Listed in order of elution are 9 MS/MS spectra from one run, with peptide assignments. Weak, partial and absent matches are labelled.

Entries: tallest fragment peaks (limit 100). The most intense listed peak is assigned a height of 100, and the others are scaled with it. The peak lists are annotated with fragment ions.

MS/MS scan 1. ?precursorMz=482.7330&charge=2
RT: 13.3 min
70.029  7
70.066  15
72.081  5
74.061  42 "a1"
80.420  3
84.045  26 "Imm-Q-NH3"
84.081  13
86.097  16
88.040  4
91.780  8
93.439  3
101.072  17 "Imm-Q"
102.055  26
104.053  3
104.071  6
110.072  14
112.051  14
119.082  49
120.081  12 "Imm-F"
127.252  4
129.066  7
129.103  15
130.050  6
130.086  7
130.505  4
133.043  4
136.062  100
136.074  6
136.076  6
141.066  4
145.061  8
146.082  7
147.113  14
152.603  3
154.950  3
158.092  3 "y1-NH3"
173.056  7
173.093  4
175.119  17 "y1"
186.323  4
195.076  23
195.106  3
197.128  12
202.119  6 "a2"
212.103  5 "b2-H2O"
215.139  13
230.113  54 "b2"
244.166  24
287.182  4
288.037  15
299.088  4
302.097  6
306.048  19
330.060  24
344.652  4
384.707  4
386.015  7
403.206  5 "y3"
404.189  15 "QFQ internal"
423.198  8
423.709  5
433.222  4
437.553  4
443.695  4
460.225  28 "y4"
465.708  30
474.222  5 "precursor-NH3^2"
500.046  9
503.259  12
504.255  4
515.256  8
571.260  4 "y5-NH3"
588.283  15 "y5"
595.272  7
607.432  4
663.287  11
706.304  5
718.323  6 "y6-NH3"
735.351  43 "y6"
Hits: {"TQFQGNNR": "secure"}
Molecular formula: C39H61N15O14; Calculated mass: 963.4522 Da; Intensity explained: 31%; Organism: Mus musculus

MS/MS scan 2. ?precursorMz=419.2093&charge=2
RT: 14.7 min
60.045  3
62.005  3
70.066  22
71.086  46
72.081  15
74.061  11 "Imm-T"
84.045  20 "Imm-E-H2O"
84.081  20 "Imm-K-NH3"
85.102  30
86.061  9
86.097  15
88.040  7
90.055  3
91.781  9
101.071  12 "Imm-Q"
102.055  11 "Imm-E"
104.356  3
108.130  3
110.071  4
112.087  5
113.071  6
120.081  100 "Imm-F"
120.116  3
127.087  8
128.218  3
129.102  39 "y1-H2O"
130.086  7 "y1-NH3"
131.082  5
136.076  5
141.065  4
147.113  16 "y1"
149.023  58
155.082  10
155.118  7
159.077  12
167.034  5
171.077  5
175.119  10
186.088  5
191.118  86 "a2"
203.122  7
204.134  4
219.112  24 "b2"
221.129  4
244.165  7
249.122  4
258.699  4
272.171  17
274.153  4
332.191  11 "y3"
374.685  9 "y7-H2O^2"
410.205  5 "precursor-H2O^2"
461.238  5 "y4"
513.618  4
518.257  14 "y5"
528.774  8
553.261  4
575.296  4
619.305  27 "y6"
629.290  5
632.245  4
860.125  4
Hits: {"AFTGEGQK": "secure"}
Molecular formula: C36H56N10O13; Calculated mass: 836.4028 Da; Intensity explained: 51%; Organism: Mus musculus

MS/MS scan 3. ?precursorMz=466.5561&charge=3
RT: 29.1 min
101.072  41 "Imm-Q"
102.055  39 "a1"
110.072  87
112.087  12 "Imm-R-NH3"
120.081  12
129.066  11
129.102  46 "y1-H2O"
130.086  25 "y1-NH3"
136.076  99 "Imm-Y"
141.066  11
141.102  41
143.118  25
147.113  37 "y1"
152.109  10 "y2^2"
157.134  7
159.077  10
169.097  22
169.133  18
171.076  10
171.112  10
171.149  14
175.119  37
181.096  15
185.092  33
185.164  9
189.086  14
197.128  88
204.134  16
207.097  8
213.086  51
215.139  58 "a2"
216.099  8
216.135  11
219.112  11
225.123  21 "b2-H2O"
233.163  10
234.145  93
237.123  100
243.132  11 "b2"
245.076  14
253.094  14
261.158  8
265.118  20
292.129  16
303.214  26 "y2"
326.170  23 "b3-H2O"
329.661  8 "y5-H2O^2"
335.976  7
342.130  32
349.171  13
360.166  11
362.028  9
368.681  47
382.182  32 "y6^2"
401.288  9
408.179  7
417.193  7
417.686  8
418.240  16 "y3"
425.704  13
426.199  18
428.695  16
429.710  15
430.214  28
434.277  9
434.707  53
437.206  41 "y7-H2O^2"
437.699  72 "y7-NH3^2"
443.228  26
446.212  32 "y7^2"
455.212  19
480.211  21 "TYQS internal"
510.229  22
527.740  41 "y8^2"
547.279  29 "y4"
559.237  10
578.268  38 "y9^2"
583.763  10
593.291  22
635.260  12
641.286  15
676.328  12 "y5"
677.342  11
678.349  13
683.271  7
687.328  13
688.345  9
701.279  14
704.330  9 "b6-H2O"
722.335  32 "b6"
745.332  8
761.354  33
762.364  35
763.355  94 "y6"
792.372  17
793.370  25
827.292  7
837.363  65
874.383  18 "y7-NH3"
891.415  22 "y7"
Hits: {"ELTYQSEEDRK": "secure"}
Molecular formula: C58H92N16O24; Calculated mass: 1396.6470 Da; Intensity explained: 38%; Organism: Mus musculus

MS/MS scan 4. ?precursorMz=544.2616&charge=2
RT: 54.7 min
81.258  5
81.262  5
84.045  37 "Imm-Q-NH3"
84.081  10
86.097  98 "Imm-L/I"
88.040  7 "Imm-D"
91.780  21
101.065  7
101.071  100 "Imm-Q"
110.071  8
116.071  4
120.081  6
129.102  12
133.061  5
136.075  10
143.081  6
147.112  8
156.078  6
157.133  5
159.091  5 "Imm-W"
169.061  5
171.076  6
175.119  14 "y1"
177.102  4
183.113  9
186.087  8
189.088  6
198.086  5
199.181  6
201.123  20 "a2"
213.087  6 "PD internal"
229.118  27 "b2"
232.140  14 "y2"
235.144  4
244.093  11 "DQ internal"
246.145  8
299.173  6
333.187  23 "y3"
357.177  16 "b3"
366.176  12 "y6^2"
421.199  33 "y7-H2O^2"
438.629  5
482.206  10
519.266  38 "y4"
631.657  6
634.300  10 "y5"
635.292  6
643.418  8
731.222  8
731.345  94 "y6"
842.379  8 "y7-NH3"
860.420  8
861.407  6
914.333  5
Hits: {"LDQPDWTGR": "secure"}
Molecular formula: C47H70N14O16; Calculated mass: 1086.5094 Da; Intensity explained: 70%; Organism: Mus musculus

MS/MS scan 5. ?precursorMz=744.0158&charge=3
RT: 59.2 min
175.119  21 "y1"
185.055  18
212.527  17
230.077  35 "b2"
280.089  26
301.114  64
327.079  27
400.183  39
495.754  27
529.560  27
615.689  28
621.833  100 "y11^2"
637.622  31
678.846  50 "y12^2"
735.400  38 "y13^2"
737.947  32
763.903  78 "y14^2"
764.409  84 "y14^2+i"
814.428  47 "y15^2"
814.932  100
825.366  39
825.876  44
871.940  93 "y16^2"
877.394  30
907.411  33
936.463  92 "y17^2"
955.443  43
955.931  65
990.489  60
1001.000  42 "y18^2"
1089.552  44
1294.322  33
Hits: {"DNEEDTGLNPGRDSVTNQIR": "probable"}
Molecular formula: C88H144N30O38; Calculated mass: 2229.0258 Da; Intensity explained: 45%; Organism: Mus musculus

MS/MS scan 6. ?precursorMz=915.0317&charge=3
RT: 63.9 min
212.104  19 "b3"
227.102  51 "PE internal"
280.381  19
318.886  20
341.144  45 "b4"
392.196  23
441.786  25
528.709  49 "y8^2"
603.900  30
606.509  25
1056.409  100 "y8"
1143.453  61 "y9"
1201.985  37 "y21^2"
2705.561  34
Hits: {"GGPEPPASSEM[Oxidation]DDNSLSPEAC[Carbamidomethyl]YEC[Carbamidomethyl]K": "uncertain"}

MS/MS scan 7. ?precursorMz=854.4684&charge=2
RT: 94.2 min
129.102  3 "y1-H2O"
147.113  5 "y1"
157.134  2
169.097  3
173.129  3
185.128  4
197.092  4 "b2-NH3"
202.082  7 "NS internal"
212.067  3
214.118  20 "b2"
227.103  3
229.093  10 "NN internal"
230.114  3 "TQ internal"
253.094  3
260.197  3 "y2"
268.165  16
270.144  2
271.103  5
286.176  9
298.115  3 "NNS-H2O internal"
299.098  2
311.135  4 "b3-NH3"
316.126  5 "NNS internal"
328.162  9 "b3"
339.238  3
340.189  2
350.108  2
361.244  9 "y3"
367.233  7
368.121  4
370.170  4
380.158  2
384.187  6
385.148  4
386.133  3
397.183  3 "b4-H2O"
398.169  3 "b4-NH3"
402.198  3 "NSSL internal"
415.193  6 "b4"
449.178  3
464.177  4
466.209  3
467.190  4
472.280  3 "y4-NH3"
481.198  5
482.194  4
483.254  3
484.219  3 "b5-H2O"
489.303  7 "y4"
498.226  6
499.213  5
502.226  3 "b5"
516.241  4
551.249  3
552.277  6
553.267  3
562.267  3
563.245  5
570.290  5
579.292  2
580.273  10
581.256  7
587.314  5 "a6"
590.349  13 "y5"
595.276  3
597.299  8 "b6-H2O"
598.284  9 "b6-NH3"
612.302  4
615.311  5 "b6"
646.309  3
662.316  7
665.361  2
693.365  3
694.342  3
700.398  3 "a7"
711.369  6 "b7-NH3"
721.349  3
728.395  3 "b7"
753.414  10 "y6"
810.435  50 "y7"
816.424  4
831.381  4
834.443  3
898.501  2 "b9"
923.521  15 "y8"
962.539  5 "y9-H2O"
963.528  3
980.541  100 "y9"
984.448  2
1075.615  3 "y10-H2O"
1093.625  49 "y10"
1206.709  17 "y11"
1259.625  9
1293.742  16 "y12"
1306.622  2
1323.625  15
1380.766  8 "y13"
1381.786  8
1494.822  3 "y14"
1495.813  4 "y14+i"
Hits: {"VNNSSLIGLGYTQTLK": "probable"}
Molecular formula: C75H126N20O25; Calculated mass: 1706.9203 Da; Intensity explained: 64%

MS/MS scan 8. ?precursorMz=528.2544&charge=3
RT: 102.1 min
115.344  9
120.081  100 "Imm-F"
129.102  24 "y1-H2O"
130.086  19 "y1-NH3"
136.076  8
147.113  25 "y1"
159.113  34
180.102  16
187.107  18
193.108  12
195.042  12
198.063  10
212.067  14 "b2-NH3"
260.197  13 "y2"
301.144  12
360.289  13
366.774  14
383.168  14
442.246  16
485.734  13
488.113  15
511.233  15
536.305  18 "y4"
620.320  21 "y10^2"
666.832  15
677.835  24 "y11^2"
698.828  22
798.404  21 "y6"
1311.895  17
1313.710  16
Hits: {"NNDGRIDFDEFLK": "secure"}
Molecular formula: C69H103N19O24; Calculated mass: 1581.7423 Da; Intensity explained: 48%; Organism: Mus musculus

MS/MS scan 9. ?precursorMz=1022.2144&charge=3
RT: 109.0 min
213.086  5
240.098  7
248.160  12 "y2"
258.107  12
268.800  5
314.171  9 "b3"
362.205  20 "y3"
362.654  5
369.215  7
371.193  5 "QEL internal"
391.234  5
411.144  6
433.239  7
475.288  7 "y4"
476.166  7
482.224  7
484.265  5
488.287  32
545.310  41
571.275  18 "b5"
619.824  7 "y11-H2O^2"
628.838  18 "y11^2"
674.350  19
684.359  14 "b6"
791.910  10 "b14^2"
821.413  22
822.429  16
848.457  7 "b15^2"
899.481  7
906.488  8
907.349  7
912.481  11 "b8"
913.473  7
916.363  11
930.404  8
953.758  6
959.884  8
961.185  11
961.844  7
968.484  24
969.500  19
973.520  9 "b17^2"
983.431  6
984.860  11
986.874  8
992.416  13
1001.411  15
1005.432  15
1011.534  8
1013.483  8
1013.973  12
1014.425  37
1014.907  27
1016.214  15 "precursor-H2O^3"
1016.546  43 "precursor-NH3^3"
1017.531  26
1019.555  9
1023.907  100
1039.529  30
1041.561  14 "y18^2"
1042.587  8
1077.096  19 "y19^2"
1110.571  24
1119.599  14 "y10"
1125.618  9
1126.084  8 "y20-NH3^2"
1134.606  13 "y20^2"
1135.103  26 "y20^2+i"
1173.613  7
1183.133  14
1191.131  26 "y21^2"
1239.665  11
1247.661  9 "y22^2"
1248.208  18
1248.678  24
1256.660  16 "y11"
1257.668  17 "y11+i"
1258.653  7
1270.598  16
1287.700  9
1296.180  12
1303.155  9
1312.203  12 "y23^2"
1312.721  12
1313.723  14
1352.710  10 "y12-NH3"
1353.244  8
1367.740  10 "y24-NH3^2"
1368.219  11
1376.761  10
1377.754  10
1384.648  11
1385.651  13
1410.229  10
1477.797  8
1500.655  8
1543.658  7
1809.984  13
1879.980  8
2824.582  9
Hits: {"IAEQELLDASERVQLLHTQNTSLINTK": "secure"}
Molecular formula: C131H222N38O46; Calculated mass: 3063.6200 Da; Intensity explained: 29%
Probably co-isolated: LATGSDDNC[Carbamidomethyl]AAFFEGPPFK (2+), giving y3 391.23, y4 488.29, y5 545.31, y6 674.35, y8 968.48, y9 1039.53, y11 1270.60

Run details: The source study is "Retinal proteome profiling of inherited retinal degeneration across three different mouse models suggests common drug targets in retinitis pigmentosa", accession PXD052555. Sample origin: Mus musculus. Experimental condition: material: retina; genotype: Pde6b rd10 homozygous; health: retinitis pigmentosa model; time: postnatal day 38; setting: dark rearing to postnatal day 28, then cyclic light rearing for 9 days; sex: female. Digestion protease: trypsin. Setup: Q Exactive, HCD.